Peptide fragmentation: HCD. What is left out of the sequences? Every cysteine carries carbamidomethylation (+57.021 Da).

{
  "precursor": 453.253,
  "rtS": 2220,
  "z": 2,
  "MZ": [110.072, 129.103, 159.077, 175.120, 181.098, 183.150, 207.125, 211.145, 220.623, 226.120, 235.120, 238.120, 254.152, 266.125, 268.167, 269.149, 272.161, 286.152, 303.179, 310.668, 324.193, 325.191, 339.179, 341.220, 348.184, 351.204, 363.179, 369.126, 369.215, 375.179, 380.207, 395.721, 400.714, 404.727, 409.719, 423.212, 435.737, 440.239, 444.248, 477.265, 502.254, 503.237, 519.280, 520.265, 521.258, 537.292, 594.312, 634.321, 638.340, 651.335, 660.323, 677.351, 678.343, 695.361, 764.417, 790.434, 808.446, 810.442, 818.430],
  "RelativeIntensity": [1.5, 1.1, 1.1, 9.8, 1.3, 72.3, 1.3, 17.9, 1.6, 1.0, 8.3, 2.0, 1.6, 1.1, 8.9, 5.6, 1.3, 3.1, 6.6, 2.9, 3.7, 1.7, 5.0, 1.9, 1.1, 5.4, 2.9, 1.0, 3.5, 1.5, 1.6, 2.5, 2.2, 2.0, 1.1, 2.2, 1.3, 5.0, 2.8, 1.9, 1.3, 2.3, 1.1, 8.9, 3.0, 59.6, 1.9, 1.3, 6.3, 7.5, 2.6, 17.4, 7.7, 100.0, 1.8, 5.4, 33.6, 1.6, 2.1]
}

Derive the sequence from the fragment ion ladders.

The 2+ precursor at m/z 453.253 corresponds to a neutral mass of 904.491 Da.

y series, read from the C-terminus, starting from water plus a proton (19.018):
y1 175.120: +156.102 = R
y2 303.179: +128.059 = Q
y3 440.239: +137.060 = H
y4 537.292: +97.053 = P
y5 638.340: +101.048 = T
y6 695.361: +57.021 = G
y7 808.446: +113.085 = L/I
Spacing between the final y ion and MH+: 97.05 = P

b ladder from the N-terminus, baseline proton = 1.007:
b2 211.145: +210.138 = a gap consistent with L/I + P
b3 268.167: +57.022 = G
b4 369.215: +101.048 = T

The spectrum is assigned to PLGTPHQR, calculated mass 904.488 Da. The steps do not tell L from I, so the letters chosen there are not shown by the ladders.

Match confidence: 0.99
Fragment matches: 175.120 [y1+]; 303.179 [y2+]; 440.239 [y3+]; 537.292 [y4+]; 269.149 [y4++]; 638.340 [y5+]; 695.361 [y6+]; 348.184 [y6++]; 808.446 [y7+]; 404.727 [y7++]; 211.145 [b2+]; 268.167 [b3+]; 369.215 [b4+]; 286.152 [y2-NH3+]; 423.212 [y3-NH3+]; 519.280 [y4-H2O+]; 520.265 [y4-NH3+]; 310.668 [y5-H2O++]; 677.351 [y6-H2O+]; 339.179 [y6-H2O++]; 790.434 [y7-H2O+]; 395.721 [y7-H2O++]; 351.204 [b4-H2O+]; 183.150 [a2+]; 341.220 [a4+]; 444.248 [parent-H2O++]; 159.077 [internal GT]; 207.125 [internal PH-CO]; 235.120 [internal PH]; 254.152 [internal LGT-H2O]; 266.125 [internal HQ]; 272.161 [internal LGT]; 363.179 [internal PHQ]; 110.072 [immonium H]